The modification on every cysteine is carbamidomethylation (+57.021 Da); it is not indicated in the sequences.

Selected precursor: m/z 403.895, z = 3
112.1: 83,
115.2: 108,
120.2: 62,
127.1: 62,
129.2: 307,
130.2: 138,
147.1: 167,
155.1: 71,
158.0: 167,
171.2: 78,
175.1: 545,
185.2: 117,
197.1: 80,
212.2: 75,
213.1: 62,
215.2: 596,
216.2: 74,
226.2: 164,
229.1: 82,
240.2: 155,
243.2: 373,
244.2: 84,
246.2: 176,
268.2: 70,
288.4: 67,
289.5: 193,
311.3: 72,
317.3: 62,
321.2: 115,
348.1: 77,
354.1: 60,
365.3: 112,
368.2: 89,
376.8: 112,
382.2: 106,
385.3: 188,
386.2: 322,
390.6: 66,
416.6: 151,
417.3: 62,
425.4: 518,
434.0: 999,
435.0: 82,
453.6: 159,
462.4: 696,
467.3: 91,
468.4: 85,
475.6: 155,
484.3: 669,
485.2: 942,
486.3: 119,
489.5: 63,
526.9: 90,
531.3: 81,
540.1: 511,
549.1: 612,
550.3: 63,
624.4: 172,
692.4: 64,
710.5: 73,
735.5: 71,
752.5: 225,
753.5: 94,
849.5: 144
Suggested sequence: LETPQRPAAAR
Confidence: 0.99
Alternative assignments: none found
Modifications: none; Chemical formula: C51H88N18O16; Calculated monoisotopic mass: 1208.6626 Da; Intensity explained: 45%; Bond coverage: 9 of 10; Source protein: Latent-transforming growth factor beta-binding protein 2 (Ltbp2, O08999); Residues: 143-153; Species: Mus musculus; Observed mass: 1208.663 Da; Order not shown by the fragments: P7-A8
Peaks accounted for: {"158.0": "y1-NH3", "175.1": "y1", "215.2": "a2", "229.1": "y2-NH3", "243.2": "b2 or y5++", "246.2": "y2", "317.3": "y3", "321.2": "y6++", "385.3": "y7++", "434.0": "y8++", "484.3": "y9++", "485.2": "y5", "486.3": "y5 isotope", "549.1": "y10++"}

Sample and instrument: Sample source (organism): Mus musculus. Protein cleavage by trypsin. Low-resolution MS/MS; allow 0.5 m/z on fragment masses.